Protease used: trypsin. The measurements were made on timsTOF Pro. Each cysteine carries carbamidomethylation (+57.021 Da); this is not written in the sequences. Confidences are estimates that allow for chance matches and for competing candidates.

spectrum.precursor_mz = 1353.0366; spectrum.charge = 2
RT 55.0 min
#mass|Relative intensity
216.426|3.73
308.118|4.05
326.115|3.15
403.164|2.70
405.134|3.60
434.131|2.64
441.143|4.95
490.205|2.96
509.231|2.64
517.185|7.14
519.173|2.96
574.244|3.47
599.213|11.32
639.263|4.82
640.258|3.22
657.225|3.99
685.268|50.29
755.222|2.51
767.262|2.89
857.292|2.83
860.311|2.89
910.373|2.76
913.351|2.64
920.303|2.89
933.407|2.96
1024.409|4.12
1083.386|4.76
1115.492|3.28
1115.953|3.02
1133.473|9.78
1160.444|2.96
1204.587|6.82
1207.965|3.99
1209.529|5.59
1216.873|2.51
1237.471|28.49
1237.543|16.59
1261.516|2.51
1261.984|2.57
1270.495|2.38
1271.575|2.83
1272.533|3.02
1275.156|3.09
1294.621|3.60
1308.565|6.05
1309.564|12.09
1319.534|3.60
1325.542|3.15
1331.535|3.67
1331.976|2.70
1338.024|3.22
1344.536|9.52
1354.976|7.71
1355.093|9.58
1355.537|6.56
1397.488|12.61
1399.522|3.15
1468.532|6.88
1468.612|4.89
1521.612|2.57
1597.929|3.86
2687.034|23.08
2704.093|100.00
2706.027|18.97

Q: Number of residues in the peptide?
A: 25 amino acid residues.

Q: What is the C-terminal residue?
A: Phenylalanine, symbol F.

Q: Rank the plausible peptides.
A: QCNNPAPQNGGVACPGPEEESADCF
ID confidence: 95%

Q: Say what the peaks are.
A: y2 326.115 | y3 441.143 | y5 599.213 | y7 857.292 | y9 1083.386 | y11 1237.471 | y12 1397.488 | y13 1468.532 | b4 517.185 | b6 685.268 | b8 910.373 | b9 1024.409 | b12 1237.543 | b13 1308.565 | b14 1468.612 | a12 1209.529 | parent-NH3²⁺ 1344.536 | SADC internal 434.131

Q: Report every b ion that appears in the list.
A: b4, b6, b8, b9, b12, b13 and b14.

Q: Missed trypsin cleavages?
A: Count: 0.

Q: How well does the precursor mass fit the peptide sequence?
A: Compared with the calculated m/z (1353.0367), the error amounts to -0.1 ppm.

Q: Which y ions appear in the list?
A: y2, y3, y5, y7, y9, y11, y12 and y13.